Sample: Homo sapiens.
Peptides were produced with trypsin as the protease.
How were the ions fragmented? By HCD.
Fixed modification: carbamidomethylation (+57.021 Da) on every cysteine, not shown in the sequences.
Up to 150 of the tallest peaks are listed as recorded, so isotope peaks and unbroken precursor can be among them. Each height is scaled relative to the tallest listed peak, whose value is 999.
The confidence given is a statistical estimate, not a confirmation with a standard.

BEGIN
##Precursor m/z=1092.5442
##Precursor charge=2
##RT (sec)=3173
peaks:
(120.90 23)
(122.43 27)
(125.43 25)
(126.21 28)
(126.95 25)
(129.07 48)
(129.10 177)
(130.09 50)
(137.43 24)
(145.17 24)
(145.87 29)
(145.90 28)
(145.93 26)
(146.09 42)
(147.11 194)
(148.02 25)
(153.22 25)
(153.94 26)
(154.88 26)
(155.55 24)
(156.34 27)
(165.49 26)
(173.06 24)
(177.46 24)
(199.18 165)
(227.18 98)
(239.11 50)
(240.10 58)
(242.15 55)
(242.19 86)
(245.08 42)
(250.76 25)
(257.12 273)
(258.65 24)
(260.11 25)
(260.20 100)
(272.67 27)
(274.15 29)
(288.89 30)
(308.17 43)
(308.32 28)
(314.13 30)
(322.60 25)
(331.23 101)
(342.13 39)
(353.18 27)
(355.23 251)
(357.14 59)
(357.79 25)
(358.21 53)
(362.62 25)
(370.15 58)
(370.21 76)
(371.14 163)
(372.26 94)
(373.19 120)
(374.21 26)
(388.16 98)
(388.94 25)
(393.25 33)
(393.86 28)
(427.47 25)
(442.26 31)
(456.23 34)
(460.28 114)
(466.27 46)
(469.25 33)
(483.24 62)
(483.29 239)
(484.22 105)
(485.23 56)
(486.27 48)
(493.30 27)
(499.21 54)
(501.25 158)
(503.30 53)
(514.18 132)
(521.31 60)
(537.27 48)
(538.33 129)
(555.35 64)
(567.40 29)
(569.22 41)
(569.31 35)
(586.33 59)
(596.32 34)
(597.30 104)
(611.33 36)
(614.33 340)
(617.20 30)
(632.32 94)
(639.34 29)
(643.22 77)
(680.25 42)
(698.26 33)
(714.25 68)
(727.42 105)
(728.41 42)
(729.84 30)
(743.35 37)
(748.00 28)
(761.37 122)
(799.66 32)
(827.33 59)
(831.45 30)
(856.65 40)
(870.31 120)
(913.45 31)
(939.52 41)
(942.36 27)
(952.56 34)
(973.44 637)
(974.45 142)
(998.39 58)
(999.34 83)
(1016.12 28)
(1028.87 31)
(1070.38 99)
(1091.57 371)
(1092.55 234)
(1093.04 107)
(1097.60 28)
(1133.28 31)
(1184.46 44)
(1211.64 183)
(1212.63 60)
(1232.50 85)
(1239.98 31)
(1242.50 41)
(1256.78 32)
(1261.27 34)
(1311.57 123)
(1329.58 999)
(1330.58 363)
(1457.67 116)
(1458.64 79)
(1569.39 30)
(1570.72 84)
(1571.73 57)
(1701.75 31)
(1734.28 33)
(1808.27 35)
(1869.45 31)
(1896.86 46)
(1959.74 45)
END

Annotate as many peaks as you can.
- y1-H2O, 129.10
- y1-NH3, 130.09
- y1, 147.11
- int(GD), 173.06
- a2, 199.18
- b2, 227.18
- int(LQ), 242.15
- y2-H2O, 242.19
- int(DE), 245.08
- int(QQ), 257.12
- int(QM), 260.11
- y2, 260.20
- y3, 331.23
- int(PDE), 342.13
- b3, 355.23
- int(PGSD), 357.14
- int(LQQ), 370.21
- int(QML), 373.19
- int(QQM), 388.16
- y4-H2O, 442.26
- y4, 460.28
- b4-NH3, 466.27
- b4, 483.29
- int(LQQM), 501.25
- int(PDEGD), 514.18
- int(PGSDPD), 569.22
- a5, 586.33
- b5-H2O, 596.32
- b5-NH3, 597.30
- b5, 614.33
- y6, 632.32
- int(PDEGDE), 643.22
- b6, 727.42
- y7-H2O, 743.35
- y7, 761.37
- b8, 952.56
- y9, 973.44
- y9 isotope, 974.45
- precursor^2, 1092.55
- precursor^2 isotope, 1093.04
- b11, 1211.64
- y13-H2O, 1311.57
- y13, 1329.58
- y13 isotope, 1330.58
- y14, 1457.67

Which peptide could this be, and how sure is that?
LLQQMLKPGSDPDEGDEALK
Probability correct: 99%